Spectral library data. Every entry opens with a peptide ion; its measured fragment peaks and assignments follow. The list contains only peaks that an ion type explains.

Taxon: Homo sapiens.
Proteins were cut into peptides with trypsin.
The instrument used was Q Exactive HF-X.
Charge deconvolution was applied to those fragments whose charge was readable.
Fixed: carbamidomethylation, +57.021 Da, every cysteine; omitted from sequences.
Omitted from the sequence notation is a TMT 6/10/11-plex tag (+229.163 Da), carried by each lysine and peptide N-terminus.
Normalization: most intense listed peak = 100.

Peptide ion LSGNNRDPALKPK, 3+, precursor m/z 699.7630
Ion at 230.171, int. 98 cleaved tag;
Ion at 315.260, int. 12 a1;
Ion at 343.255, int. 16 b1;
Ion at 376.277, int. 10 y1;
Ion at 430.287, int. 6 b2;
Ion at 473.329, int. 55 y2;
Ion at 493.766, int. 27 b7++;
Ion at 639.441, int. 13 internal PALK;
Ion at 694.096, int. 5 precursor-NH3+++;
Ion at 830.587, int. 5 y3;
Ion at 871.496, int. 11 b6;
Ion at 943.673, int. 6 y4;
Ion at 969.497, int. 18 b7-NH3;
Ion at 986.524, int. 27 b7;
Ion at 987.526, int. 34 b7 M+1;
Ion at 1111.763, int. 100 y6;
Ion at 1208.780, int. 4 y7-H2O;
Ion at 1596.960, int. 6 a11;
Ion at 1624.959, int. 19 b11
Match probability: 0.99

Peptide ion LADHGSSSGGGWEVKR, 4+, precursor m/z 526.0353
Ion at 110.072, int. 100 imm. H;
Ion at 159.092, int. 5 imm. W;
Ion at 175.119, int. 24 y1;
Ion at 230.171, int. 35 cleaved tag;
Ion at 343.255, int. 6 b1;
Ion at 414.292, int. 7 b2;
Ion at 457.335, int. 4 internal VK;
Ion at 515.352, int. 4 y2-NH3;
Ion at 529.320, int. 67 b3;
Ion at 631.447, int. 5 y3;
Ion at 638.386, int. 17 a4;
Ion at 648.369, int. 6 b4-H2O;
Ion at 666.381, int. 28 b4;
Ion at 723.400, int. 13 b5;
Ion at 792.422, int. 5 b6-H2O;
Ion at 1117.637, int. 10 y8;
Ion at 1204.667, int. 15 y9;
Ion at 1291.699, int. 14 y10;
Ion at 1378.733, int. 15 y11;
Ion at 1435.754, int. 23 y12
Match probability: 0.99

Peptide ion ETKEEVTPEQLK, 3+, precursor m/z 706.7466
Ion at 101.071, int. 6 imm. Q;
Ion at 102.055, int. 8 imm. E;
Ion at 230.171, int. 100 cleaved tag;
Ion at 355.162, int. 7 internal PEQ;
Ion at 359.214, int. 7 b1;
Ion at 376.277, int. 40 y1;
Ion at 489.361, int. 18 y2;
Ion at 617.421, int. 14 y3;
Ion at 746.464, int. 7 y4;
Ion at 843.522, int. 8 y5;
Ion at 946.564, int. 10 b4;
Ion at 1047.613, int. 20 a5;
Ion at 1075.607, int. 64 b5;
Ion at 1146.681, int. 19 a6;
Ion at 1174.676, int. 35 b6;
Ion at 1247.729, int. 12 a7;
Ion at 1257.714, int. 11 b7-H2O;
Ion at 1275.724, int. 32 b7;
Ion at 1501.821, int. 8 b9
Match probability: 0.99

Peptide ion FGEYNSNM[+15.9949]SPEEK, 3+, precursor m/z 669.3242
Ion at 102.055, int. 8 imm. E;
Ion at 120.081, int. 6 imm. F;
Ion at 136.076, int. 27 imm. Y;
Ion at 184.072, int. 4 internal NS-H2O;
Ion at 199.108, int. 13 internal PE-CO;
Ion at 202.083, int. 6 internal NS;
Ion at 227.103, int. 11 internal PE;
Ion at 230.171, int. 94 cleaved tag;
Ion at 262.086, int. 5 internal NM[+15.9949];
Ion at 278.115, int. 6 internal YN;
Ion at 349.245, int. 5 a1;
Ion at 376.277, int. 50 y1;
Ion at 377.240, int. 11 b1;
Ion at 434.261, int. 8 b2;
Ion at 487.309, int. 9 y2-H2O;
Ion at 505.320, int. 48 y2;
Ion at 535.310, int. 11 a3;
Ion at 563.304, int. 56 b3;
Ion at 616.353, int. 12 y3-H2O;
Ion at 634.363, int. 39 y3;
Ion at 698.374, int. 9 a4;
Ion at 713.406, int. 8 y4-H2O;
Ion at 726.368, int. 34 b4;
Ion at 731.416, int. 100 y4;
Ion at 812.414, int. 7 a5;
Ion at 818.449, int. 22 y5;
Ion at 840.412, int. 33 b5;
Ion at 909.434, int. 8 b6-H2O;
Ion at 927.444, int. 16 b6;
Ion at 1013.490, int. 5 a7;
Ion at 1024.465, int. 7 b7-NH3;
Ion at 1041.489, int. 16 b7;
Ion at 1124.525, int. 13 b8-CH4SO
Match probability: 0.99

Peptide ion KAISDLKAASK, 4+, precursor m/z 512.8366
Ion at 230.171, int. 47 cleaved tag;
Ion at 376.277, int. 100 y1;
Ion at 386.279, int. 2 b3++;
Ion at 463.309, int. 3 y2;
Ion at 487.309, int. 50 b5++;
Ion at 534.346, int. 5 y3;
Ion at 559.435, int. 3 a1;
Ion at 605.384, int. 6 y4;
Ion at 630.472, int. 4 a2;
Ion at 658.467, int. 4 b2;
Ion at 743.556, int. 4 a3;
Ion at 1075.726, int. 8 y6;
Ion at 1277.786, int. 4 y8;
Ion at 2048.330, int. 46 precursor
Match probability: 0.99